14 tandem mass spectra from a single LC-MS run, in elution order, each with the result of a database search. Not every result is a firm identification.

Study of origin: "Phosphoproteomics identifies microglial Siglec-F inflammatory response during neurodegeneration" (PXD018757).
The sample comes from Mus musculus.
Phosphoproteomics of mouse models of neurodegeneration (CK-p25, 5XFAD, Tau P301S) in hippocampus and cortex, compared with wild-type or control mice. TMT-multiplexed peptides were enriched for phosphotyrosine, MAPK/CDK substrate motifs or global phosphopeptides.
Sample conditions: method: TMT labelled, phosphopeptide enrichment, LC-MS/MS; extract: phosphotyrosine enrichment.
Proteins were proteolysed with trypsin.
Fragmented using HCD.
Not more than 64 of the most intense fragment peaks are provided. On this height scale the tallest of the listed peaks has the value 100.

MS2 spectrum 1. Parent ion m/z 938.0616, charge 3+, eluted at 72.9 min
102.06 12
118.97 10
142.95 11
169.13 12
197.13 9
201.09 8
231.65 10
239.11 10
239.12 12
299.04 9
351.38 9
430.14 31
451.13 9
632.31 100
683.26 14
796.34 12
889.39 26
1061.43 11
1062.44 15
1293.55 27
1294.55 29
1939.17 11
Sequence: (tmt)-SEGEPC(cam)GDEGAEAPVEGDIHY(ph)QR with an M+1 precursor
Confidence: 0.90
Runners-up: n/a
Modified residues: a TMT 6/10/11-plex tag on the N-terminus, carbamidomethylation on C6 and phosphorylation on Y21
Explained peaks: 632.31 = b_4 | 430.14 = int(PC(cam)GD) | 1294.55 = y_10 iso1 | 1293.55 = y_10 | 889.39 = b_6 | 1062.44 = b_8 iso1 | 683.26 = y_4 | 102.06 = imm(E) | 169.13 = int(PV-CO) | 796.34 = y_5 | 1061.43 = b_8 | 197.13 = int(PV) | 201.09 = int(AE)

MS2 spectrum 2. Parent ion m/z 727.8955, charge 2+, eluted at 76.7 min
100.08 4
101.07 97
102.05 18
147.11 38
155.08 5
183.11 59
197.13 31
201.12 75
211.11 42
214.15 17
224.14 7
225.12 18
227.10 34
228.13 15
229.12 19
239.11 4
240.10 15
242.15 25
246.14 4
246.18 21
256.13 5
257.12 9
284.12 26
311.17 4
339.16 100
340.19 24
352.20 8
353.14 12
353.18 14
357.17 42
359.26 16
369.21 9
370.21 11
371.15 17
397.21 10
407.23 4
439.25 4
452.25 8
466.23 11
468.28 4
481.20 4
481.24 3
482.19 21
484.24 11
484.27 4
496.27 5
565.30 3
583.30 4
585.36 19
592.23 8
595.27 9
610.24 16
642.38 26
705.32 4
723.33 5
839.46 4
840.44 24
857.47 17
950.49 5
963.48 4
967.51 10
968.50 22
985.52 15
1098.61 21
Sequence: no peptide assigned

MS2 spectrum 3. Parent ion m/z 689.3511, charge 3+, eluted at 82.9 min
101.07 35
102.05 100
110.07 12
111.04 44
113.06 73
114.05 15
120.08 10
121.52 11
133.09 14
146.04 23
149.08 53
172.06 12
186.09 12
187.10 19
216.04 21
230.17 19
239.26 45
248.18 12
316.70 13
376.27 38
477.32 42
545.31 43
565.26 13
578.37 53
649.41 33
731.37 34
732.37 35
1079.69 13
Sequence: (tmt)-SLDGEVGTGQY(ph)ATTK(tmt) with an M+1 precursor
Confidence: 0.65
Runners-up: (tmt)-SLDGEVGT(ph)GQYATTK(tmt) with an M+1 precursor (confidence 0.20); something unlisted (confidence 0.15)
These differ only in where the modification sits.
Explained peaks, taking the likeliest candidate: 102.05 = imm(E) | 578.37 = y_3 | 545.31 = b_3 | 477.32 = y_2 | 376.27 = y_1 | 101.07 = imm(Q) | 732.37 = b_5 iso1 | 731.37 = b_5 | 649.41 = y_4 | 216.04 = imm(Y(ph)) | 230.17 = tag ion

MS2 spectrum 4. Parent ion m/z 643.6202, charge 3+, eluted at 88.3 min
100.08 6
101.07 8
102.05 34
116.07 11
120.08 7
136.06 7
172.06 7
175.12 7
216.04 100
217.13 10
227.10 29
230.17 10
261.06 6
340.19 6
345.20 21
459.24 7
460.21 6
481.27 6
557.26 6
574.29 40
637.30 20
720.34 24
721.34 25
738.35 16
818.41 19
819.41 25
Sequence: (tmt)-DYETY(ph)QPFPNSTR with an M+2 precursor
Confidence: 0.95
Runners-up: n/a
Modified residues: a TMT 6/10/11-plex tag on the N-terminus and phosphorylation on Y5
Explained peaks: 216.04 = imm(Y(ph)) | 574.29 = y_5 | 102.05 = imm(E) | 819.41 = y_7 iso1 | 721.34 = b_4-H2O iso1 | 720.34 = b_4-H2O | 345.20 = b_1 | 637.30 = b_3 | 818.41 = y_7 | 738.35 = b_4 | 230.17 = tag ion | 101.07 = imm(Q) | 120.08 = imm(F) | 175.12 = y_1 | 557.26 = y_5-NH3 | 460.21 = y_4-NH3

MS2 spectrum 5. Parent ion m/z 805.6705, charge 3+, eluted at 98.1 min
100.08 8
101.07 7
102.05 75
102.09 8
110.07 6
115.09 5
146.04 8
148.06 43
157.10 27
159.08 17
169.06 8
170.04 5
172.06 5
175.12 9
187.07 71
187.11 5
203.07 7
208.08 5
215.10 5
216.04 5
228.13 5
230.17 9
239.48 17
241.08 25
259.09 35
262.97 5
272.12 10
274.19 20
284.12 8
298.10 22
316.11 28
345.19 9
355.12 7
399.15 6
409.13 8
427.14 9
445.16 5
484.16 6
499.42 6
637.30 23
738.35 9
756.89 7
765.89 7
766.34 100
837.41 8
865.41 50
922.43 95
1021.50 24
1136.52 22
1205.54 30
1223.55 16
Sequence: (tmt)-DYEEVGVDSVEGEGEEEGEE
Confidence: 0.90
Runners-up: n/a
Modified residues: a TMT 6/10/11-plex tag on the N-terminus
Explained peaks: 766.34 = b_4 | 922.43 = b_6 | 102.05 = imm(E) | 187.07 = int(EG) | 865.41 = b_5 | 148.06 = y_1 | 259.09 = y_2-H2O | 1205.54 = b_9-H2O | 316.11 = y_3-H2O | 157.10 = int(VG) | 1021.50 = b_7 | 637.30 = b_3 | 1136.52 = b_8 | 159.08 = int(EG-CO) | 1223.55 = b_9 | 272.12 = int(GVD) | 738.35 = a_4 | 230.17 = tag ion | 345.19 = b_1 | 169.06 = int(EG-H2O) | 837.41 = a_5 | 203.07 = int(DS) | 445.16 = y_4-H2O | 215.10 = int(VD) | 187.11 = int(SV)

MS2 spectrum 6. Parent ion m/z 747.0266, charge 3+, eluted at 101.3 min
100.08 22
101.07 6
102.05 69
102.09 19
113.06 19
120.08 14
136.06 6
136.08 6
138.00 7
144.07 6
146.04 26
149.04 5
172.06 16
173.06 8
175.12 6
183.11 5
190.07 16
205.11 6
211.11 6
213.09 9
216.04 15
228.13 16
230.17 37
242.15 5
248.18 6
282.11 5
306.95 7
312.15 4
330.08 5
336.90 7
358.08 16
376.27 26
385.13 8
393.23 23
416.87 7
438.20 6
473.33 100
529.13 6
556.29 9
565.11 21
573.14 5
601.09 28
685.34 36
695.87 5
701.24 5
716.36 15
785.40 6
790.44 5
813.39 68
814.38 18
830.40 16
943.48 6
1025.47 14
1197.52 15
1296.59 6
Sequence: (tmt)-YYEQPDN(deam)GVLNY(ph)PK(tmt)
Confidence: 0.90
Runners-up: n/a
Modified residues: a TMT 6/10/11-plex tag on the N-terminus, deamidation on N7, phosphorylation on Y12 and a TMT 6/10/11-plex tag on K14
Explained peaks: 473.33 = y_2 | 102.05 = imm(E) | 813.39 = b_4 | 230.17 = tag ion | 685.34 = b_3 | 376.27 = y_1 | 393.23 = b_1 | 830.40 = y_4 | 716.36 = y_3 | 216.04 = imm(Y(ph)) | 1197.52 = b_8 | 1025.47 = b_6 | 556.29 = b_2 | 385.13 = int(PDN(deam)G) | 101.07 = imm(Q) | 943.48 = y_5 | 1296.59 = b_9 | 785.40 = a_4 | 136.08 = imm(Y)

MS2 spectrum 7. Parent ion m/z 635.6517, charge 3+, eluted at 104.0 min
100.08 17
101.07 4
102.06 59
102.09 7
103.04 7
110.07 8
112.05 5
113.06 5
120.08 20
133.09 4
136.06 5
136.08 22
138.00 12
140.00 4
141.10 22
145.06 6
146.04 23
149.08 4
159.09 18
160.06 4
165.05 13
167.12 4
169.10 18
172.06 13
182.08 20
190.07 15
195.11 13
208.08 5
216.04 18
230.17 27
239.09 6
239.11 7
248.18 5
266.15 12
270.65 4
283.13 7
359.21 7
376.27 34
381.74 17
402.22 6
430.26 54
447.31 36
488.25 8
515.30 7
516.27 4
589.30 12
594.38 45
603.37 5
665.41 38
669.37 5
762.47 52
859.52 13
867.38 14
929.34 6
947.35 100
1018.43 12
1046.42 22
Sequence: (tmt)-EETY(ph)DVPPAFAK(tmt)
Confidence: 0.99
Runners-up: n/a
Modified residues: a TMT 6/10/11-plex tag on the N-terminus, phosphorylation on Y4 and a TMT 6/10/11-plex tag on K12
Explained peaks: 947.35 = b_5 | 102.06 = imm(E) | 430.26 = y_6++ | 762.47 = y_5 | 594.38 = y_3 | 665.41 = y_4 | 447.31 = y_2 | 376.27 = y_1 | 230.17 = tag ion | 1046.42 = b_6 | 141.10 = int(PA-CO) | 136.08 = imm(Y) | 120.08 = imm(F) | 216.04 = imm(Y(ph)) | 169.10 = int(PA) | 381.74 = y_5++ | 195.11 = int(PP) | 859.52 = y_6 | 589.30 = b_3 | 1018.43 = a_6 | 266.15 = int(PPA) | 488.25 = b_2 | 359.21 = b_1 | 929.34 = b_5-H2O | 167.12 = int(PP-CO)

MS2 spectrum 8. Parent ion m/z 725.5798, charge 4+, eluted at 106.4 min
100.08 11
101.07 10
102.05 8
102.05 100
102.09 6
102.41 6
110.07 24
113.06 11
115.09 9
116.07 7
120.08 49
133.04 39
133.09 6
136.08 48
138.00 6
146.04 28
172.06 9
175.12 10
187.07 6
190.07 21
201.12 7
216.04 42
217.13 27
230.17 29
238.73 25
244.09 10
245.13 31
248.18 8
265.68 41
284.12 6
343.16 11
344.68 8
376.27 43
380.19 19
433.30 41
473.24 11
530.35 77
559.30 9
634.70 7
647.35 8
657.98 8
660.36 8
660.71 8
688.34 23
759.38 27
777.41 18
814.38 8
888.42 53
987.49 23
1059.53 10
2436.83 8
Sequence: (tmt)-NSQEAEVAC(cam)PFIDSTY(ph)SC(cam)PGK(tmt) with an M+1 precursor
Confidence: 0.75
Runners-up: (tmt)-NSQEAEVAC(cam)PFIDS(ph)TYSC(cam)PGK(tmt) with an M+1 precursor (confidence 0.05); (tmt)-NSQEAEVAC(cam)PFIDST(ph)YSC(cam)PGK(tmt) with an M+1 precursor (confidence 0.05)
These differ only in where the modification sits.
Explained peaks, taking the likeliest candidate: 102.05 = imm(E) | 530.35 = y_3 | 888.42 = b_6 | 120.08 = imm(F) | 136.08 = imm(Y) | 376.27 = y_1 | 216.04 = imm(Y(ph)) | 433.30 = y_2 | 265.68 = y_3++ | 133.04 = imm(C(cam)) | 245.13 = int(PF) | 230.17 = tag ion | 759.38 = b_5 | 217.13 = int(PF-CO) | 987.49 = b_7 | 688.34 = b_4 | 777.41 = y_5 | 473.24 = int(PFID) | 101.07 = imm(Q) | 559.30 = b_3

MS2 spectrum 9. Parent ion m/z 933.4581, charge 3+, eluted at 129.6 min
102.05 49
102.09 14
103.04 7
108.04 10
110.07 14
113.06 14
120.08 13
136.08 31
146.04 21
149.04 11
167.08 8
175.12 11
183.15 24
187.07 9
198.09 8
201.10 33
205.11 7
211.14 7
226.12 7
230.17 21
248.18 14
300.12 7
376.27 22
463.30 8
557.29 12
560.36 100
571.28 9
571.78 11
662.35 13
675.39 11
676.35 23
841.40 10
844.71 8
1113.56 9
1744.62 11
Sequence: (tmt)-Y(ph)REVNGLPIMESNYFDPSK(tmt) with an M+1 precursor
Confidence: 0.85
Runners-up: something unlisted (confidence 0.15)
Modified residues: a TMT 6/10/11-plex tag on the N-terminus, phosphorylation on Y1 and a TMT 6/10/11-plex tag on K19
Explained peaks: 560.36 = y_3 | 102.05 = imm(E) | 136.08 = imm(Y) | 676.35 = b_9++ | 376.27 = y_1 | 230.17 = tag ion | 120.08 = imm(F) | 675.39 = y_4 | 571.78 = b_7++ iso1 | 571.28 = b_7++ | 463.30 = y_2 | 300.12 = int(DPS)

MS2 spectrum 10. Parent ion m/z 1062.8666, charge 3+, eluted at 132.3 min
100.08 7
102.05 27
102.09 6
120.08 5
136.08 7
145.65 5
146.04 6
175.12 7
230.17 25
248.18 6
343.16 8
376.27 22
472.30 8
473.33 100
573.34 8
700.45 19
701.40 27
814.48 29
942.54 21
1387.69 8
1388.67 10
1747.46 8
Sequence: (tmt)-EITQIQDTNDINDITY(ph)ADLNLPK(tmt) with an M+1 precursor
Confidence: 0.65
Runners-up: (tmt)-EITQIQDTNDINDIT(ph)YADLNLPK(tmt) with an M+1 precursor (confidence 0.15); something unlisted (confidence 0.20)
These differ only in where the modification sits.
Explained peaks, taking the likeliest candidate: 473.33 = y_2 | 814.48 = b_5 | 102.05 = imm(E) | 701.40 = b_4 | 230.17 = tag ion | 376.27 = y_1 | 942.54 = b_6 | 700.45 = y_4 | 343.16 = int(NDI) | 573.34 = b_3 | 472.30 = b_2 | 1387.69 = b_10 | 136.08 = imm(Y)

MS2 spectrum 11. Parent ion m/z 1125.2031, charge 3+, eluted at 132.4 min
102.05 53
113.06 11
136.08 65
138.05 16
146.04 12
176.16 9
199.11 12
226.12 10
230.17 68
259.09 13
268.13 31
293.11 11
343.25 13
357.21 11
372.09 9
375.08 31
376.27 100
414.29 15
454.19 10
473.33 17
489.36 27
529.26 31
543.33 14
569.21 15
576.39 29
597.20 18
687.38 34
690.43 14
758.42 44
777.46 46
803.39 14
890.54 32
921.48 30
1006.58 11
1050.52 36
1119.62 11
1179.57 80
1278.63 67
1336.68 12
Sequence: (tmt)-LAEGSAYEEVPTSVMY(ph)SENDISNSIK(tmt) with an M+2 precursor
Confidence: 0.50
Runners-up: (tmt)-LAEGSAYEEVPTSVMYS(ph)ENDISNSIK(tmt) with an M+2 precursor (confidence 0.25); (tmt)-LAEGSAYEEVPTS(ph)VMYSENDISNSIK(tmt) with an M+2 precursor (confidence 0.15); (tmt)-LAEGSAYEEVPT(ph)SVMYSENDISNSIK(tmt) with an M+2 precursor (confidence 0.10)
These differ only in where the modification sits.
Explained peaks, taking the likeliest candidate: 376.27 = y_1 | 1179.57 = b_9 | 230.17 = tag ion | 1278.63 = b_10 | 136.08 = imm(Y) | 102.05 = imm(E) | 777.46 = y_5 | 758.42 = b_6 | 1050.52 = b_8 | 687.38 = b_5 | 890.54 = y_6 | 375.08 = int(MY(ph)) | 921.48 = b_7 | 576.39 = y_3 | 489.36 = y_2 | 414.29 = b_2 | 543.33 = b_3 | 690.43 = y_4 | 343.25 = b_1 | 259.09 = int(EE) | 199.11 = int(PT) | 1119.62 = y_8 | 293.11 = int(YE)

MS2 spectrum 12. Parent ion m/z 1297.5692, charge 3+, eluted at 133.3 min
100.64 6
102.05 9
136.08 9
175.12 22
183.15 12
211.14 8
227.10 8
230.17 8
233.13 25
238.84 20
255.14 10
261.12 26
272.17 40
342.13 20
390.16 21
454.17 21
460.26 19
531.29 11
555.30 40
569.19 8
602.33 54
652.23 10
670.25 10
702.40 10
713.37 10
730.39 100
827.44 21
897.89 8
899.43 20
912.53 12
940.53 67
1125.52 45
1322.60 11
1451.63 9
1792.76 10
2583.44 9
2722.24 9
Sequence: (tmt)-ETAAQPLPLY(ph)DTPYEPEDEGAS(ph)PEGEGTPWPR with an M+2 precursor
Confidence: 0.45
Runners-up: (tmt)-ETAAQPLPLYDT(ph)PYEPEDEGAS(ph)PEGEGTPWPR with an M+2 precursor (confidence 0.25); (tmt)-ETAAQPLPLYDTPY(ph)EPEDEGAS(ph)PEGEGTPWPR with an M+2 precursor (confidence 0.20)
These differ only in where the modification sits.
Explained peaks, taking the likeliest candidate: 730.39 = b_5 | 940.53 = b_7 | 602.33 = b_4 | 1125.52 = y_10 | 272.17 = y_2 | 555.30 = y_4 | 261.12 = int(PY) | 233.13 = int(PY-CO) | 175.12 = y_1 | 827.44 = b_6 | 390.16 = int(PYE) | 454.17 = int(PLY(ph)) | 899.43 = y_8 | 342.13 = int(PED) | 460.26 = b_2 | 183.15 = int(PL-CO) | 912.53 = a_7 | 531.29 = b_3 | 1322.60 = y_13-H3PO4 | 1792.76 = y_17-H3PO4 | 255.14 = y_2-NH3 | 670.25 = int(PLY(ph)DT) | 702.40 = a_5 | 713.37 = y_6 | 102.05 = imm(E) | 136.08 = imm(Y) | 230.17 = tag ion | 569.19 = int(PLY(ph)D) | 211.14 = int(PL) | 227.10 = int(EP)

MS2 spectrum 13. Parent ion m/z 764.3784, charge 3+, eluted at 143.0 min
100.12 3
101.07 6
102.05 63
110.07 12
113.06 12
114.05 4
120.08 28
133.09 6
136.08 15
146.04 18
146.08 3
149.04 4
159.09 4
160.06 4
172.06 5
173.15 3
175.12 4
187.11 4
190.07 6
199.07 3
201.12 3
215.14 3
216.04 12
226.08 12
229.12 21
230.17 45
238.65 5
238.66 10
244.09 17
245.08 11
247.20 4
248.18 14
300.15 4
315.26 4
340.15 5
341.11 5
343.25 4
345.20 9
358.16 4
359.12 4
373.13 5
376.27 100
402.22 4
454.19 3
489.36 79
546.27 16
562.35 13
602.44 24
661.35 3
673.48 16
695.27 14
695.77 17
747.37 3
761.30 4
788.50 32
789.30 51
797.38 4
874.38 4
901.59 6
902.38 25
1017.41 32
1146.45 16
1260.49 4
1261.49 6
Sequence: (tmt)-DGSGY(ph)IDENELDALLK(tmt) with an M+1 precursor
Confidence: 0.99
Runners-up: n/a
Modified residues: a TMT 6/10/11-plex tag on the N-terminus, phosphorylation on Y5 and a TMT 6/10/11-plex tag on K16
Explained peaks: 376.27 = y_1 | 489.36 = y_2 | 102.05 = imm(E) | 789.30 = b_5 | 230.17 = tag ion | 788.50 = y_5 | 1017.41 = b_7 | 902.38 = b_6 | 602.44 = y_3 | 229.12 = int(ID) | 244.09 = int(EN) | 1146.45 = b_8 | 673.48 = y_4 | 546.27 = b_4 | 136.08 = imm(Y) | 226.08 = int(EN-H2O) | 216.04 = imm(Y(ph)) | 245.08 = int(DE) | 345.20 = b_1 | 901.59 = y_6 | 1261.49 = b_9 iso1 | 373.13 = int(ENE) | 340.15 = int(IDE-H2O) | 341.11 = int(DEN-H2O) | 359.12 = int(DEN) | 402.22 = b_2 | 358.16 = int(IDE) | 761.30 = a_5 | 1260.49 = b_9 | 874.38 = a_6 | 300.15 = int(LDA) | 201.12 = int(ID-CO)

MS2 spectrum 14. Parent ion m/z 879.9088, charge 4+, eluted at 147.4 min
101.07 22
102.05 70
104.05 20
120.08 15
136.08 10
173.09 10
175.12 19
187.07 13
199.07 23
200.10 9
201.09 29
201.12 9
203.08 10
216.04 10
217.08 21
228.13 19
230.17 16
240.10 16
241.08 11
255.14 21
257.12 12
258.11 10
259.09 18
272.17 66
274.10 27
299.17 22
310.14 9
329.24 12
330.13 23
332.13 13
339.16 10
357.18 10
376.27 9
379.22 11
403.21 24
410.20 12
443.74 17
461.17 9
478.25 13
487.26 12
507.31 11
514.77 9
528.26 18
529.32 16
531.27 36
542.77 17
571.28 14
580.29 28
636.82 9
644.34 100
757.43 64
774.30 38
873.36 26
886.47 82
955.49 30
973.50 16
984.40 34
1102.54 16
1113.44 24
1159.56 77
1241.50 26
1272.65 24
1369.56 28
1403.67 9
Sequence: (tmt)-VAEDLESEGLMAEEVQAVQQQEVY(ph)GAMPR with an M+1 precursor
Confidence: 0.95
Runners-up: n/a
Modified residues: a TMT 6/10/11-plex tag on the N-terminus and phosphorylation on Y24
Explained peaks: 644.34 = b_4 | 886.47 = b_6 | 1159.56 = b_9 | 102.05 = imm(E) | 272.17 = y_2 | 757.43 = b_5 | 774.30 = y_6 | 531.27 = y_5 | 984.40 = y_8-H2O | 955.49 = b_7-H2O | 201.09 = int(AE) | 1369.56 = y_11-NH3 | 274.10 = int(SEG) | 1241.50 = y_10-NH3 | 873.36 = y_7 | 403.21 = y_3 | 1272.65 = b_10 | 1113.44 = y_9-NH3 | 199.07 = int(ES-H2O) | 330.13 = int(AEE) | 299.17 = int(VQA) | 101.07 = imm(Q) | 217.08 = int(ES) | 255.14 = y_2-NH3 | 104.05 = imm(M) | 228.13 = int(VQ) | 175.12 = y_1 | 259.09 = int(EE) | 529.32 = b_3 | 240.10 = int(QE-H2O) | 973.50 = b_7 | 1102.54 = b_8 | 230.17 = tag ion | 187.07 = int(EG) | 332.13 = int(MAE) | 329.24 = b_1 | 257.12 = int(QQ) | 241.08 = int(EE-H2O) | 339.16 = int(EVQ-H2O) | 173.09 = int(AE-CO) | 357.18 = int(EVQ) | 203.08 = int(MA) | 136.08 = imm(Y) | 216.04 = imm(Y(ph)) | 258.11 = int(QE) | 461.17 = int(MAEE) | 200.10 = int(QA)